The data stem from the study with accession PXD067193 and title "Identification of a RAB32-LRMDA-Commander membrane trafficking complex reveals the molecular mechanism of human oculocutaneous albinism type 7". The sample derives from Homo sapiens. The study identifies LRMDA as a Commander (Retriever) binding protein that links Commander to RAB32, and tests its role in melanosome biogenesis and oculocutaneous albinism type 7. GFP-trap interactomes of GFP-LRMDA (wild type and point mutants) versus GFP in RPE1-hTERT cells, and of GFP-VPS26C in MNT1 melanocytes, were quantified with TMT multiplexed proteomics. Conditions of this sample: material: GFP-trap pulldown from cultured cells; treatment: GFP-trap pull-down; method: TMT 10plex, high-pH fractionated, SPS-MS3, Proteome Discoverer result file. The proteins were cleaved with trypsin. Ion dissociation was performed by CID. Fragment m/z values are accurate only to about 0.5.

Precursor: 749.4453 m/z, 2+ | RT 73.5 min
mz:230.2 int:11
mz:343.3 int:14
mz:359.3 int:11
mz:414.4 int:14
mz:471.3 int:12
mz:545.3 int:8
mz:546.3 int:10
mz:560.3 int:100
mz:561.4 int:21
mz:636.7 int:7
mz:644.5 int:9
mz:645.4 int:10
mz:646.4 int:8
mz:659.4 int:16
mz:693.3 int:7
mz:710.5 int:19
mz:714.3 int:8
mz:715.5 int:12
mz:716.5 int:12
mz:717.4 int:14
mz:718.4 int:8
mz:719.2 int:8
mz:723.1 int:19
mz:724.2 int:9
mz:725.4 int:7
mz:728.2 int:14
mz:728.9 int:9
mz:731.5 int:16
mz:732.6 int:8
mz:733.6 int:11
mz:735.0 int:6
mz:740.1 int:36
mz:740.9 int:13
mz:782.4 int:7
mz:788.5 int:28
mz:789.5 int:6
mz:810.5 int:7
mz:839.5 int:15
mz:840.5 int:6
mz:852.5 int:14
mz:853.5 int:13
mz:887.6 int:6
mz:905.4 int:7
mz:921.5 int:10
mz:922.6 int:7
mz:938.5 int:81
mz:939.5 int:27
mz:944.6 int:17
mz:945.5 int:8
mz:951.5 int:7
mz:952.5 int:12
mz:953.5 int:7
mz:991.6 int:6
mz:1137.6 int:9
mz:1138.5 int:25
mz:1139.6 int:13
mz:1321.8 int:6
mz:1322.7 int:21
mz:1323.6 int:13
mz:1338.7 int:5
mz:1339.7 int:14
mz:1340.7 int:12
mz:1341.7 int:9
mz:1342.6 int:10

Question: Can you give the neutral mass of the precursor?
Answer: Applying (m/z − 1.00728) × 2 yields 1496.876 Da.

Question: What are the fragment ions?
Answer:
mz,ion
560.3,y3
938.5,b9
740.1,precursor-H2O^2
788.5,y5
939.5,b9 M+1
561.4,y3 M+1
710.5,b7
944.6,y7
659.4,y4
839.5,b8
359.3,y1-NH3
921.5,b9-NH3
945.5,y7 M+1
693.3,b7-NH3
922.6,b9-NH3 M+1
840.5,b8 M+1
789.5,y5 M+1
887.6,y6

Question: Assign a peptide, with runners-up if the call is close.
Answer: LLQAQGVEVPSK[TMT6plex] (very strong, 99%)

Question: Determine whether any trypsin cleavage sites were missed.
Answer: None.

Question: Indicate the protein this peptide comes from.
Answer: Eukaryotic translation initiation factor 5B (EIF5B, O60841), residues 425 to 436.

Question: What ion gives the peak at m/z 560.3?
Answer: Peak at m/z 560.3, assigned y3: the last 3 residues (PSK), charge 1+.